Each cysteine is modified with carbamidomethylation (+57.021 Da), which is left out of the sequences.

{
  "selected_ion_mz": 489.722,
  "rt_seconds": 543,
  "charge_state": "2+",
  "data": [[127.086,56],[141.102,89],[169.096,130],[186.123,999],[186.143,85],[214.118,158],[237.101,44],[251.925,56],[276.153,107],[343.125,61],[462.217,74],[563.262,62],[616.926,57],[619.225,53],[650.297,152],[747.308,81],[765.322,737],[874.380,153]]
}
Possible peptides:
* NVDSTGEEK [99%]
Modifications: none | Protein match: Tetratricopeptide SHNi-TPR domain-containing protein (nasp-2, O17687) | Protein positions: 21-29 | Protein's organism: Caenorhabditis elegans | Neutral mass: 977.429 Da | Residues the ladder does not order: N1-V2, G6-E7, E8-K9
Labelled peaks:
186.123,a2
214.118,b2
276.153,y2
462.217,y4
563.262,y5
650.297,y6
747.308,y7-H2O
765.322,y7

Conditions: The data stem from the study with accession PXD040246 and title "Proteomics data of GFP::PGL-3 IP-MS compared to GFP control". The specimen is from Caenorhabditis elegans. Immunoprecipitation-mass spectrometry was used to identify protein components of PGL granules in heat-stressed Caenorhabditis elegans embryos. GFP::PGL-3 was pulled down with GFP-Trap beads from extracts of embryos grown at 26 °C and compared with a GFP-only control pull-down. Sample details: material: embryos; treatment: heat stress (26 °C); extract: GFP-Trap immunoprecipitation. Digestion enzyme: trypsin. The instrument in this experiment was Orbitrap Exploris 480; ions were fragmented by HCD.